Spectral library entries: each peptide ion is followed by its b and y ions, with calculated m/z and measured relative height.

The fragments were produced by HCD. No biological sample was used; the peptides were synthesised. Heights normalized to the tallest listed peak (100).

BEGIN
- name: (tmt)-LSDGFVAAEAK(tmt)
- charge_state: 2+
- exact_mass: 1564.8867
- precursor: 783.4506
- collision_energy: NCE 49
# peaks
343.2543 / 68 "b1"
376.2757 / 47 "y1"
430.2863 / 25 "b2"
447.3128 / 50 "y2"
545.3132 / 100 "b3"
576.3555 / 13 "y3"
602.3347 / 58 "b4"
647.3926 / 12 "y4"
718.4297 / 14 "y5"
749.4031 / 58 "b5"
817.4981 / 4 "y6"
848.4716 / 24 "b6"
919.5087 / 15 "b7"
990.5458 / 6 "b8"
1021.5880 / 2 "y8"
1119.5884 / 2 "b9"
1190.6255 / 1 "b10"
END

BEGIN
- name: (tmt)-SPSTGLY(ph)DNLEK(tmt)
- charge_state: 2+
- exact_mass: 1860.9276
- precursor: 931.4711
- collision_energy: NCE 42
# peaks
317.2022 / 100 "b1"
376.2757 / 82 "y1"
414.2550 / 3 "b2"
501.2870 / 19 "b3"
505.3183 / 38 "y2"
602.3347 / 13 "b4"
618.4024 / 20 "y3"
659.3562 / 20 "b5"
732.4453 / 34 "y4"
772.4402 / 13 "b6"
847.4723 / 11 "y5"
1015.4699 / 1 "b7"
1090.5020 / 6 "y6"
1130.4968 / 5 "b8"
1203.5859 / 1 "y7"
1244.5398 / 3 "b9"
1260.6074 / 3 "y8"
1361.6552 / 3 "y9"
1545.7399 / 2 "y11"
END

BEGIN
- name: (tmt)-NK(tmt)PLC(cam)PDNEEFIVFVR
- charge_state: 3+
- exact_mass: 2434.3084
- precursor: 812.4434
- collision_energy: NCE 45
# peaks
175.1190 / 100 "y1"
274.1874 / 23 "y2"
344.2131 / 73 "b1"
351.2392 / 60 "b2++"
399.7655 / 13 "b3++"
421.2558 / 26 "y3"
456.3076 / 38 "b4++"
520.3242 / 30 "y4"
536.3229 / 56 "b5++"
584.8493 / 2 "b6++"
633.4083 / 18 "y5"
642.3627 / 48 "b7++"
699.3842 / 31 "b8++"
701.4710 / 36 "b2"
763.9055 / 33 "b9++"
780.4767 / 41 "y6"
798.5238 / 9 "b3"
828.4268 / 26 "b10++"
901.9610 / 3 "b11++"
909.5193 / 28 "y7"
911.6078 / 10 "b4"
1038.5619 / 11 "y8"
1071.6385 / 8 "b5"
1152.6047 / 49 "y9"
1267.6317 / 13 "y10"
1364.6844 / 22 "y11"
1524.7151 / 5 "y12"
1637.7992 / 2 "y13"
1734.8519 / 5 "y14"
END

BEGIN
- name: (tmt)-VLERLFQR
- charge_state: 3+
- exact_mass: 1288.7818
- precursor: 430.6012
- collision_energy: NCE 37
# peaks
175.1190 / 100 "y1"
303.1775 / 29 "y2"
329.2386 / 99 "b1"
360.2192 / 36 "y5++"
364.2368 / 74 "b4++"
420.7789 / 23 "b5++"
424.7405 / 5 "y6++"
442.3227 / 86 "b2"
450.2459 / 97 "y3"
481.2825 / 32 "y7++"
494.3131 / 31 "b6++"
558.3423 / 41 "b7++"
563.3300 / 91 "y4"
571.3653 / 64 "b3"
961.5578 / 9 "y7"
987.6189 / 4 "b6"
END

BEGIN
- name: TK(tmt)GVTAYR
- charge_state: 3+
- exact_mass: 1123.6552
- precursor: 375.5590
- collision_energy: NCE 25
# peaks
175.1190 / 8 "y1"
255.6372 / 5 "y4++"
258.6708 / 5 "b3++"
308.2050 / 1 "b4++"
338.1823 / 10 "y2"
358.7289 / 2 "b5++"
409.2194 / 19 "y3"
459.3128 / 40 "b2"
510.2671 / 100 "y4"
512.3110 / 12 "y7++"
516.3343 / 46 "b3"
609.3355 / 3 "y5"
615.4027 / 4 "b4"
666.3569 / 26 "y6"
END